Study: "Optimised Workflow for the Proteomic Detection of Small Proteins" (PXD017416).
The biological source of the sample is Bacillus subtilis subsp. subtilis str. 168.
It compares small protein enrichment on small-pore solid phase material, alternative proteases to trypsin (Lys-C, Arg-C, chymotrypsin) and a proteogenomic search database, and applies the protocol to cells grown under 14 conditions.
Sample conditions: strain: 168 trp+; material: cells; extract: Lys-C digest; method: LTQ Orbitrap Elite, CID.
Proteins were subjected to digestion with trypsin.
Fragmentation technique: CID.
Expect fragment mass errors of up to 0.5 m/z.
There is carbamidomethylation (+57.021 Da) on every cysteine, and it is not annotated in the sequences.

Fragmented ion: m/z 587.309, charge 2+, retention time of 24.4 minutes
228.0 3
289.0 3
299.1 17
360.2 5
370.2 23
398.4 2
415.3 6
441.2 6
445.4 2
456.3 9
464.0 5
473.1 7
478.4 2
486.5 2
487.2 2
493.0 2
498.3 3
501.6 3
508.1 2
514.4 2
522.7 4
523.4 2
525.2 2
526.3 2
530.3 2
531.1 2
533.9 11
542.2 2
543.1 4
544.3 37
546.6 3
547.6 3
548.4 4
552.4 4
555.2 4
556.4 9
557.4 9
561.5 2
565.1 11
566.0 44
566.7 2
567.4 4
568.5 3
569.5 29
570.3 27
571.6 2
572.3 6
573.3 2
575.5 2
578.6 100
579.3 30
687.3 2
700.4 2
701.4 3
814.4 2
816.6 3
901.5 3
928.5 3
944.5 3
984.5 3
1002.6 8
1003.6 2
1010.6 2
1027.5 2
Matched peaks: 360.2 -> y3, 816.6 -> y7, 1002.6 -> y8, 415.3 -> b3, 544.3 -> b4, 700.4 -> b5, 814.4 -> b6, 928.5 -> b7, 1027.5 -> b8, 984.5 -> y8-18, 398.4 -> b3-17, 526.3 -> b4-18, 578.6 -> precursor-18^2, 579.3 -> precursor-17^2, 1003.6 -> y8 iso1
Shortlist:
1) K[Carbamyl]WGERNNVK (prob. 0.70)
2) [Carbamyl]-KWGERNNVK (prob. 0.20)
The site of the modification is ambiguous.
Protein: Uncharacterized isochorismatase family protein YrdC (yrdC, O07081)